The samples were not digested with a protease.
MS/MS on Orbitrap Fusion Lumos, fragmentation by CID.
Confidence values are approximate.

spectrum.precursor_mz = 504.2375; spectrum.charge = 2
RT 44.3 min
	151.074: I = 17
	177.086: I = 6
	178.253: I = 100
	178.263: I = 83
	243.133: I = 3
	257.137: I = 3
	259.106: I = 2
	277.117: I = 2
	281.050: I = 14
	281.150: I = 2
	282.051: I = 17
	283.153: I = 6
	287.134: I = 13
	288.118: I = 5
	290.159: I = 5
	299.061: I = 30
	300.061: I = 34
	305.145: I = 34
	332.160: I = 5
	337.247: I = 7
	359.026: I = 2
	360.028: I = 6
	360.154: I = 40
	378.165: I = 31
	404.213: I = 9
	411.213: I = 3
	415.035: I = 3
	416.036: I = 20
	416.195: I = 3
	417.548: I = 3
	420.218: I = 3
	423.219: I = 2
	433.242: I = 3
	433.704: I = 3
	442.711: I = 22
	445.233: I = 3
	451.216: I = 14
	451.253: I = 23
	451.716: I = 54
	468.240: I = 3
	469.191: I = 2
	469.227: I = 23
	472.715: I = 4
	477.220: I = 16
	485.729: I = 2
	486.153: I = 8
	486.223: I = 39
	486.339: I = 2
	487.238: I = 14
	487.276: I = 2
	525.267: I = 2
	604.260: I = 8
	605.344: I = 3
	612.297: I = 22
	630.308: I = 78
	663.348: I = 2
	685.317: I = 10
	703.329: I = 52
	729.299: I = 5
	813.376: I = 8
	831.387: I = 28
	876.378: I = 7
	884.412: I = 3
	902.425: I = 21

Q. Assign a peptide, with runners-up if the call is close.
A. EFTPEVQAS
Estimated probability: 0.99

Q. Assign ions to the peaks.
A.
y2: 177.086
y3: 305.145
y4: 404.213
y6: 630.308
b2: 277.117
b3: 378.165
b5: 604.260
b6: 703.329
b7: 831.387
b8: 902.425
y3-H2O: 287.134
y3-NH3: 288.118
y6-H2O: 612.297
b2-H2O: 259.106
b3-H2O: 360.154
b6-H2O: 685.317
b7-H2O: 813.376
b8-H2O: 884.412
int(PEVQA): 525.267

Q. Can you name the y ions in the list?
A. y2, y3, y4 and y6.

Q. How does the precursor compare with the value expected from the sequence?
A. From the calculated m/z, 504.2376, an error of -0.3 ppm follows.

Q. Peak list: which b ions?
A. b2, b3, b5, b6, b7 and b8.

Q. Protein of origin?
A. Hemoglobin subunit gamma-2 (HBG2, P69892), residues 122 to 130; the same sequence is also encoded elsewhere (other genes: 1).